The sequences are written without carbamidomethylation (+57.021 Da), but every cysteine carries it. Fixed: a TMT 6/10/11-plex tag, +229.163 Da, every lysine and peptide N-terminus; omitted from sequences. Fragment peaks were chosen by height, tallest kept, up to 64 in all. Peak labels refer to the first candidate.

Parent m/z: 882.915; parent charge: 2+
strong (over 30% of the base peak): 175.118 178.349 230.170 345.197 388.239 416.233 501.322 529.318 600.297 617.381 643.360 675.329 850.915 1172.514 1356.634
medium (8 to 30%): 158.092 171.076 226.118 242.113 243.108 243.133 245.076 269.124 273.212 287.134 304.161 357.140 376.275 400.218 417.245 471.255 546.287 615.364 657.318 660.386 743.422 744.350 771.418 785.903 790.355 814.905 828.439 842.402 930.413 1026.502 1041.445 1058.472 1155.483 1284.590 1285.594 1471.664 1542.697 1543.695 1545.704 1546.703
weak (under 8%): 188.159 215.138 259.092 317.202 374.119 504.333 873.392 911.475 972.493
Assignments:
m/z 175.12: y1 +R
m/z 304.16: y2 +E
m/z 417.25: y3 +L
m/z 546.29: y4 +E
m/z 675.33: y5 +E
m/z 790.36: y6 +D
m/z 345.20: b1 +D
m/z 416.23: b2 +A
m/z 529.32: b3 +I
m/z 643.36: b4 +N
m/z 771.42: b5 +Q
m/z 828.44: b6 +G
m/z 158.09: y1-NH3
m/z 287.13: y2-NH3
m/z 400.22: y3-NH3
m/z 657.32: y5-H2O
m/z 873.39: y7-CH4SO
m/z 930.41: y8-CH4SO
m/z 1058.47: y9-CH4SO
m/z 1172.51: y10-CH4SO
m/z 1285.59: y11-CH4SO
m/z 1356.63: y12-CH4SO
m/z 911.48: b7-CH4SO
m/z 1026.50: b8-CH4SO
m/z 1284.59: b10-CH4SO
m/z 317.20: a1
m/z 388.24: a2
m/z 501.32: a3
m/z 615.36: a4
m/z 743.42: a5
m/z 850.92: precursor-CH4SO^2
m/z 215.14: internal EL-CO
m/z 243.11: internal NQ
m/z 243.13: internal EL
m/z 245.08: internal DE
m/z 259.09: internal EE
m/z 374.12: internal DEE
m/z 230.17: whole tag
Hits:
1) DAINQGM[+15.9949]DEELER, high, 99%
Share of listed intensity explained: 73%; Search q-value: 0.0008; Measured neutral mass: 1763.815 Da; Residues whose order the peaks leave open: none

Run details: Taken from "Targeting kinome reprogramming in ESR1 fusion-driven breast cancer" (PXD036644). The study covers Homo sapiens and Mus musculus. Sample details: material: patient-derived xenograft tumor; clinical group: ER-positive breast cancer; fraction: 04. Proteolytic enzyme: trypsin. Fragment spectra were generated by HCD and measured on LTQ Orbitrap.